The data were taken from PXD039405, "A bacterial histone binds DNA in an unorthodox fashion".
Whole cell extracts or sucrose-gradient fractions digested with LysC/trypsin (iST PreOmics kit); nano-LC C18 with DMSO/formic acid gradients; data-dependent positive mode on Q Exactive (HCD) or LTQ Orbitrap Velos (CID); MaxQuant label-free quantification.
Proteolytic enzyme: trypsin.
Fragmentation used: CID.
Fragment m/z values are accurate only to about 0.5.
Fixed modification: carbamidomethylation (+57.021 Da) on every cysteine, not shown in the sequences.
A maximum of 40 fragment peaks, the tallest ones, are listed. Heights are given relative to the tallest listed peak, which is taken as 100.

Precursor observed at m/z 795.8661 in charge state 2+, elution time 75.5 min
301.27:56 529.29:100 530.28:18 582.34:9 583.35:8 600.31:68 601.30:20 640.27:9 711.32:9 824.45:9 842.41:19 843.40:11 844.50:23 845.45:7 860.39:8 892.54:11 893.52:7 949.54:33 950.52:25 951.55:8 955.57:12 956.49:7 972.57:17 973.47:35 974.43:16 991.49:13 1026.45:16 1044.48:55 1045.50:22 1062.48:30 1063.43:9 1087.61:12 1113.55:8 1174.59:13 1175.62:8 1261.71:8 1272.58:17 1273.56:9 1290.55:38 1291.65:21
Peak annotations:
| m/z | ion |
|---|---|
| 301.27 | y3 |
| 529.29 | y5 |
| 600.31 | y6 |
| 844.50 | y8 |
| 972.57 | y9 |
| 1087.61 | y10 |
| 1174.59 | y11 |
| 1261.71 | y12 |
| 860.39 | b10 |
| 991.49 | b11 |
| 1062.48 | b12 |
| 1290.55 | b14 |
| 582.34 | y6-H2O |
| 955.57 | y9-NH3 |
| 842.41 | b10-H2O |
| 973.47 | b11-H2O |
| 1044.48 | b12-H2O |
| 1272.58 | b14-H2O |
| 530.28 | y5 isotope |
| 845.45 | y8 isotope |
| 956.49 | y9-NH3 isotope |
| 1063.43 | b12 isotope |
| 1175.62 | y11 isotope |
| 1291.65 | b14 isotope |
Peptide call: GGTGGSSDQIMAPMPGK [0.80] or GGASGSSDQIMAPMPGK [0.20]